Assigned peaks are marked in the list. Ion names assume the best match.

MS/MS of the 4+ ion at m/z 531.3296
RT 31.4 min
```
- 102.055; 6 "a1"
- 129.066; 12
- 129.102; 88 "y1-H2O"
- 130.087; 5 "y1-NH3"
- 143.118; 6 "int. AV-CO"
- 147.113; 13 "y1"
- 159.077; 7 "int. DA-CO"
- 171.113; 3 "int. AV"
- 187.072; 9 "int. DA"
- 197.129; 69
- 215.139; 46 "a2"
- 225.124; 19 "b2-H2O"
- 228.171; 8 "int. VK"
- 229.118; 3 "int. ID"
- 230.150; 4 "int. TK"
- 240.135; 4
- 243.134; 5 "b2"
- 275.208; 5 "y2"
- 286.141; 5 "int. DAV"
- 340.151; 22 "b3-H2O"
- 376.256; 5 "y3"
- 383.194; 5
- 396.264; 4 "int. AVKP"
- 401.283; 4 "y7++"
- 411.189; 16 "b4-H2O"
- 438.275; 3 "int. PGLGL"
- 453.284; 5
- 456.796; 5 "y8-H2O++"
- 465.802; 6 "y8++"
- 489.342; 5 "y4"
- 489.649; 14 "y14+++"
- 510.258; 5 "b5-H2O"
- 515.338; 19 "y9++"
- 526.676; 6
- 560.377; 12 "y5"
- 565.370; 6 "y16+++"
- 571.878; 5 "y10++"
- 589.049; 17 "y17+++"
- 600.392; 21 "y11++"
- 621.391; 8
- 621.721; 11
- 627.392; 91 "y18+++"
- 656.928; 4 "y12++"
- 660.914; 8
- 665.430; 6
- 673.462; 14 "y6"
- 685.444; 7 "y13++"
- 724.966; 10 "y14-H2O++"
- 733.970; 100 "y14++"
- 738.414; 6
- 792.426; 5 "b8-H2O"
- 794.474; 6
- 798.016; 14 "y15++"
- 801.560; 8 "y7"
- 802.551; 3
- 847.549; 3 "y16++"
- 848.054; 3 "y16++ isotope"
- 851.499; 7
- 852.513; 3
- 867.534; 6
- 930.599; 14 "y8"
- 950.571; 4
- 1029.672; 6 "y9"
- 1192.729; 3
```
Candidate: EIDAVKPGLGLVEKLALTKK
Match probability: 99%
Modifications: none
Formula: C97H172N24O28
Theoretical neutral mass: 2121.2773 Da
Precursor mass error: +5.6 ppm

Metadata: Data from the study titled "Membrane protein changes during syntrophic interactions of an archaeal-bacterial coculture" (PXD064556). The study covers Nitratidesulfovibrio vulgaris str. Hildenborough and Methanococcus maripaludis S2. The digesting enzyme was trypsin. The instrument in this experiment was Orbitrap Exploris 480; ions were fragmented by HCD.